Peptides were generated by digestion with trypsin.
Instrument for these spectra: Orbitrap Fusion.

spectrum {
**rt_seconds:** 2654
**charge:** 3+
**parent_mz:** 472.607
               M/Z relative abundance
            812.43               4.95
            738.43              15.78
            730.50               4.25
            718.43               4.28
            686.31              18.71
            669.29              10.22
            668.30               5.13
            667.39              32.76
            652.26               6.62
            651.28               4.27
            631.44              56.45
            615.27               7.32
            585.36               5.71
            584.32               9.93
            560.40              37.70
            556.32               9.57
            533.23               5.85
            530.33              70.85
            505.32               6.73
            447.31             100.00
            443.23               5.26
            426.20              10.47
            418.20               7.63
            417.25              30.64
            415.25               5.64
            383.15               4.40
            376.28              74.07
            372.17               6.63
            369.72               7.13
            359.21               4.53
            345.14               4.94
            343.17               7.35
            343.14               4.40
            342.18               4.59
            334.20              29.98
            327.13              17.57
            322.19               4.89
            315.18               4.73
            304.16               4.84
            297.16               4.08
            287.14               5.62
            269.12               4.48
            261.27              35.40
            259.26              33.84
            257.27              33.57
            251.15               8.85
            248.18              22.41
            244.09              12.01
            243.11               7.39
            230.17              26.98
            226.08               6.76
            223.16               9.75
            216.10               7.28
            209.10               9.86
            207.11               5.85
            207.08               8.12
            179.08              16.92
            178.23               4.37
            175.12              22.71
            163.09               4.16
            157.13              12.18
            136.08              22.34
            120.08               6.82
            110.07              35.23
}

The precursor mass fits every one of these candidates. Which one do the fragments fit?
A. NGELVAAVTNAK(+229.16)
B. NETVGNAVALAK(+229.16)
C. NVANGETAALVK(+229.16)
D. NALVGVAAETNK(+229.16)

Option: B; peptide: NETVGNAVALAK(+229.16). Matched b and y ions per candidate: 2 for A, 9 for B, 3 for C and 1 for D.

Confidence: 99%
Annotated peaks:
447.31  y2
376.28  y1
631.44  y4
560.40  y3
230.17  tag ion
686.31  b7
327.13  b3-H2O
244.09  b2
426.20  b4-H2O
669.29  b7-NH3
243.11  int GNA
615.27  b6
216.10  a2
226.08  b2-H2O
668.30  b7-H2O
345.14  b3
342.18  int VGNA
730.50  y5